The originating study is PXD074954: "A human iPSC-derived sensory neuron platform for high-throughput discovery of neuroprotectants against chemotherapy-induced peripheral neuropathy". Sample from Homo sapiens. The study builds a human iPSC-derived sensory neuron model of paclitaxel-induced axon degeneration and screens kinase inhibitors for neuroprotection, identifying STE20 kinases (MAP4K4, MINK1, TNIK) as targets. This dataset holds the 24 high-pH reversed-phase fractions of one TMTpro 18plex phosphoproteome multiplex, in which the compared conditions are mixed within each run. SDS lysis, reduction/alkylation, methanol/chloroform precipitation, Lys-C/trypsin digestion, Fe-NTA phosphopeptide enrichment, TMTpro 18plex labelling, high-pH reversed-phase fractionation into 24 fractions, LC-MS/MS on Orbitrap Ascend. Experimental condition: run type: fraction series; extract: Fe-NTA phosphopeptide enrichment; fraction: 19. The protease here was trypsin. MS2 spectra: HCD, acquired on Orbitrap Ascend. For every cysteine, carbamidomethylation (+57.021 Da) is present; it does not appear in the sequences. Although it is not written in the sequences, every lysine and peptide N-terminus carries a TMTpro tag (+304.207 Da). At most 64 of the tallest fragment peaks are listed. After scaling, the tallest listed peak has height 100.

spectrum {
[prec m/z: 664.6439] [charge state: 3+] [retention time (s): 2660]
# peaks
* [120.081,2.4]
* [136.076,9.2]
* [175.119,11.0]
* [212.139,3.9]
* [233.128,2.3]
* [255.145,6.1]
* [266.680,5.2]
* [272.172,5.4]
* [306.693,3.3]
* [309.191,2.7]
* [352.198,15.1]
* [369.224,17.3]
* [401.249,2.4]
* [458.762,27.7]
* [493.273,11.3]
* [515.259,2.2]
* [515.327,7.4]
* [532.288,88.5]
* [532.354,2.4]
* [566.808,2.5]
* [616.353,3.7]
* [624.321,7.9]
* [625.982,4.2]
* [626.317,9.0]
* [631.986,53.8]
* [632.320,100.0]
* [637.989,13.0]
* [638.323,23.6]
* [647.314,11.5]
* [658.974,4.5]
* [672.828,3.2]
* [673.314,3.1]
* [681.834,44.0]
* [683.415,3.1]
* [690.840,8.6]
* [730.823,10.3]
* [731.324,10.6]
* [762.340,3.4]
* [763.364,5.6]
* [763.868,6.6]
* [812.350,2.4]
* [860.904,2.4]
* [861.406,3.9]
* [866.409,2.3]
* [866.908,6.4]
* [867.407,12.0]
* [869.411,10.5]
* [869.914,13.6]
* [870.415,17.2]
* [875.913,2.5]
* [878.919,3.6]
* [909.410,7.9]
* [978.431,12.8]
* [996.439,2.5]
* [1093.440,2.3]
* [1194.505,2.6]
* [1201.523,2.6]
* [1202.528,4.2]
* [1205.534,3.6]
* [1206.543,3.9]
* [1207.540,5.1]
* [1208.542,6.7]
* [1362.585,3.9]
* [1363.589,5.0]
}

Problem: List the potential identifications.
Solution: ARPATDS(ph)FDDYPPR (0.99)

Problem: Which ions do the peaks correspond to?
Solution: F immonium = 120.081, Y immonium = 136.076, y1 = 175.119, y2-NH3 = 255.145, b2(2+) = 266.680, y2 = 272.172, b3-NH3(2+) = 306.693, y3-NH3 = 352.198, y3 = 369.224, b5(2+) = 401.249, b6(2+) = 458.762, b7-H3PO4(2+) = 493.273, y4-NH3 = 515.259, b2-NH3 = 515.327, y4 = 532.288, b2 = 532.354, b8-H3PO4(2+) = 566.808, b9-H3PO4(2+) = 624.321, precursor-H3PO4(3+) = 631.986, precursor-H3PO4(3+) 13C = 632.320, y5 = 647.314, precursor-NH3(3+) = 658.974, b9(2+) = 673.314, b10-H3PO4(2+) = 681.834, b4-NH3 = 683.415, b10(2+) = 730.823, b10(2+) 13C = 731.324, y6 = 762.340, b11-H3PO4(2+) = 763.364, b11-H3PO4(2+) 13C = 763.868, b11(2+) = 812.350, y7 = 909.410, y8-H3PO4 = 978.431, y10-H3PO4 = 1194.505, y12-H3PO4 = 1362.585, y12-H3PO4 13C = 1363.589